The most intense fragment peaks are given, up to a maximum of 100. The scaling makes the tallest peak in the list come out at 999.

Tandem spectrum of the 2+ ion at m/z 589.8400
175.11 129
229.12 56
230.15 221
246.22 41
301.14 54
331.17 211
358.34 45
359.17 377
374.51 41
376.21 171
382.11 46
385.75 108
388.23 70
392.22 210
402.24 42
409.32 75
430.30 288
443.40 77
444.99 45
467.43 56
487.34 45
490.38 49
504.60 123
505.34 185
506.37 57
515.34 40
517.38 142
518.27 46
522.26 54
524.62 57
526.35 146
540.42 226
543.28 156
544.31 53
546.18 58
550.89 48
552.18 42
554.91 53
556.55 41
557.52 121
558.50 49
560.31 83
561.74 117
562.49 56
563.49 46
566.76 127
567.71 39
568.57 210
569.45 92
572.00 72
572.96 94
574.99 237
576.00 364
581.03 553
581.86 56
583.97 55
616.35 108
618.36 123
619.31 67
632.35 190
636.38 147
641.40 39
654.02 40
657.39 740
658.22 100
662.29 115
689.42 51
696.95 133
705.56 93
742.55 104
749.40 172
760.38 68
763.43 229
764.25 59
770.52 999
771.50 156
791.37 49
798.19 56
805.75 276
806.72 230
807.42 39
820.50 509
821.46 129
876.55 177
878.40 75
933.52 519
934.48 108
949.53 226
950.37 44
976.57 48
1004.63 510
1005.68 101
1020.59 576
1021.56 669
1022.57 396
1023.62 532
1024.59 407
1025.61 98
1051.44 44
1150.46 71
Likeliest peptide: [+229.1629]-EALNIYAR (99%)
Chemical formula: C50[13C]4H88N13[15N]O15 | Theoretical neutral mass: 1177.6658 Da | Share of listed intensity explained: 43% | Bonds covered: 7 of 7 | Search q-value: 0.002 | Protein: Tetratricopeptide repeat protein 7B (Ttc7b, E9Q6P5) | Protein's organism: Mus musculus | Neutral mass: 1177.665 Da | Stretches of unproven order: none
Marked peaks:
mz,ion
175.11,y1
229.12,y2-NH3
246.22,y2
331.17,a1
359.17,b1
392.22,y3-NH3
402.24,a2
409.32,y3
430.30,b2
505.34,y4-NH3
506.37,y4-NH3 isotope
515.34,a3
522.26,y4
543.28,b3
544.31,b3 isotope
581.03,prec-H2O++
618.36,y5-H2O
636.38,y5
657.39,b4
658.22,b4 isotope
749.40,y6
770.52,b5
771.50,b5 isotope
820.50,y7
821.46,y7 isotope
933.52,b6
934.48,b6 isotope
976.57,a7
1004.63,b7
1005.68,b7 isotope

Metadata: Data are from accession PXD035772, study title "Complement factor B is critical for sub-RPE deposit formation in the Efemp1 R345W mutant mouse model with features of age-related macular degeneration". In terms of species, the sample is from Mus musculus. Digestion enzyme: trypsin. Run on Orbitrap Fusion Lumos, fragmented with CID. Fragment tolerance: 0.5 m/z.